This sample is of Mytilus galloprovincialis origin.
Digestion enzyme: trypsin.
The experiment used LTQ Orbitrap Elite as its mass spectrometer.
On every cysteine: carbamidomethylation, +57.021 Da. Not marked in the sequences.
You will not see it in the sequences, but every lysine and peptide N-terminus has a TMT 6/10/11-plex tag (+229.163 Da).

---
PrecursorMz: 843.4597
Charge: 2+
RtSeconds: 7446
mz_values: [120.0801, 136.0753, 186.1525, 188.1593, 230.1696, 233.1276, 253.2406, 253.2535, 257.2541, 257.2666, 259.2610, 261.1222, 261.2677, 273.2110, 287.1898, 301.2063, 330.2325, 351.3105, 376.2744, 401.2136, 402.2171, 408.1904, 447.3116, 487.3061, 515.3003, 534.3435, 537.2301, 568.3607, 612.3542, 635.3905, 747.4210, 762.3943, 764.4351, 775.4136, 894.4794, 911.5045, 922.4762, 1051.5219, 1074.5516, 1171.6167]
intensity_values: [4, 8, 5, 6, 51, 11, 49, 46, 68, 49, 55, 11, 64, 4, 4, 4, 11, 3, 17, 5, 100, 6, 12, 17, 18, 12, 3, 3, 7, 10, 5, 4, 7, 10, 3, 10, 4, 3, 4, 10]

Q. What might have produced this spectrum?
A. GDIPYFETSAK
Estimated confidence: high

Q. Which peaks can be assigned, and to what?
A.
376.2744  y1 +K
447.3116  y2 +A
534.3435  y3 +S
635.3905  y4 +T
764.4351  y5 +E
911.5045  y6 +F
1074.5516  y7 +Y
1171.6167  y8 +P
287.1898  b1 +G
402.2171  b2 +D
515.3003  b3 +I
612.3542  b4 +P
775.4136  b5 +Y
922.4762  b6 +F
1051.5219  b7 +E
894.4794  y6-NH3
487.3061  a3
747.4210  a5
408.1904  PYF internal
537.2301  PYFE internal
120.0801  imm(F)
136.0753  imm(Y)
230.1696  intact tag

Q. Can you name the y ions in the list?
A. y1, y2, y3, y4, y5, y6, y7 and y8.

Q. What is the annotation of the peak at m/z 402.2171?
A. The ion at m/z 402.2171 is b2, corresponding to the first 2 residues (GD), charge 1+.